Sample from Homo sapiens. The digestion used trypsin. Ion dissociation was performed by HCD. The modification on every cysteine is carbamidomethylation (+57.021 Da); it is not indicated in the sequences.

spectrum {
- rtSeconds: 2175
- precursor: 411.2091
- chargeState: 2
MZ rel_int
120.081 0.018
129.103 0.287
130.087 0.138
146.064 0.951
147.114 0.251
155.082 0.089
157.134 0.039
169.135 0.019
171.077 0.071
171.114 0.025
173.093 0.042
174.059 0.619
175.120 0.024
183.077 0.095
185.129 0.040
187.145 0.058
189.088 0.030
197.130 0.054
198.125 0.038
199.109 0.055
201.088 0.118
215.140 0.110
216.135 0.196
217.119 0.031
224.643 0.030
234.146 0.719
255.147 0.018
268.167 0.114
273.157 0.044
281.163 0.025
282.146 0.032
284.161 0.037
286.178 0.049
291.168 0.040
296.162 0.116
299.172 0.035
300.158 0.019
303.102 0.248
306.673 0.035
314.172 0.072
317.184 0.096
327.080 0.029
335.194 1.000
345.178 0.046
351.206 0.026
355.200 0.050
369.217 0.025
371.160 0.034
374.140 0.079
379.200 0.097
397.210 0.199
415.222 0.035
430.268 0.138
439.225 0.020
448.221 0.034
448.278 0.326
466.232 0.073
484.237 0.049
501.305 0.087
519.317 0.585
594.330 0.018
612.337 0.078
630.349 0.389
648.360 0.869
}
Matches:
#1 [+42.0106]-MEALTSK, 0.99
Mods: acetylation on the N-terminus | Formula: C34H60N8O13S | Mass error: +4.4 ppm | Bond coverage: 6 of 6 | Protein's organism: Homo sapiens | Neutral mass: 820.404 Da | Order not fixed by the main ion series: none
Peak assignments: 129.103 (y1-H2O), 130.087 (y1-NH3), 146.064 (a1), 147.114 (y1), 157.134 (int. AL-CO), 171.077 (int. TS-H2O), 173.093 (int. EA-CO), 174.059 (b1), 183.077 (int. EA-H2O), 185.129 (int. AL), 187.145 (int. LT-CO), 189.088 (int. TS), 197.130 (int. LT-H2O), 201.088 (int. EA), 215.140 (int. LT), 216.135 (y2-H2O), 217.119 (y2-NH3), 224.643 (y4^2), 234.146 (y2), 268.167 (int. ALT-H2O), 286.178 (int. ALT), 296.162 (int. EAL-H2O), 303.102 (b2), 314.172 (int. EAL), 317.184 (y3-H2O), 335.194 (y3), 374.140 (b3), 415.222 (int. EALT), 430.268 (y4-H2O), 448.278 (y4), 501.305 (y5-H2O), 519.317 (y5), 630.349 (y6-H2O), 648.360 (y6)